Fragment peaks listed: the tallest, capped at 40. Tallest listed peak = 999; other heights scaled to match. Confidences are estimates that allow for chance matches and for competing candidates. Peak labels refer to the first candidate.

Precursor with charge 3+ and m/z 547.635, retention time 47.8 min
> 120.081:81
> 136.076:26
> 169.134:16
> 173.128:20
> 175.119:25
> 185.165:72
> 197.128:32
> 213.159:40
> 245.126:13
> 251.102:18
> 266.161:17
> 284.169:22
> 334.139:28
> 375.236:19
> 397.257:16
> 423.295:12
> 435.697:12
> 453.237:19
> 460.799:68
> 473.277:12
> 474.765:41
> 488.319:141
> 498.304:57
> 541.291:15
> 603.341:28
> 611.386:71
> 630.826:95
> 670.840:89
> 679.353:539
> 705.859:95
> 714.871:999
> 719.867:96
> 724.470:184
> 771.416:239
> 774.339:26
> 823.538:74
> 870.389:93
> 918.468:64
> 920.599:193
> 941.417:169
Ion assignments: {"175.119": "y1+ +R", "375.236": "y3+ +LS", "488.319": "y4+ +L", "603.341": "y5+ +D", "918.468": "y7+ +EW", "630.826": "y9++ +WR", "679.353": "y10++ +P", "453.237": "y10+++", "714.871": "y11++ +A", "771.416": "y12++ +I", "213.159": "b2+ +VI", "245.126": "y2-NH3+", "670.840": "y10-NH3++", "705.859": "y11-H2O++", "185.165": "a2+", "870.389": "internal PWREWD"}
Sequence: VIAPWREWDLLSR - secure
Formula: C77H117N21O19; Intensity explained: 66%; Bonds covered: 9 of 12

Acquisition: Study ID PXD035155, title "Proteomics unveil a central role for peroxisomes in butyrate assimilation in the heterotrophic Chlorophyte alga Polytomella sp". Source organism: Polytomella sp. SAG 198.80. Total cell proteins stacked in 12% SDS-PAGE, in-gel trypsin digestion; nanoLC-MS/MS on Ultimate 3000 RSLCnano with C18 column (80 min gradient) and Q Exactive HF; label-free MS1 quantification. Conditions of this sample: strain: SAG 198.80; material: cells; medium: HAP medium with acetate (1 gC/L); time: exponential growth phase. Proteins were proteolysed with trypsin. Instrument of acquisition: Q Exactive HF.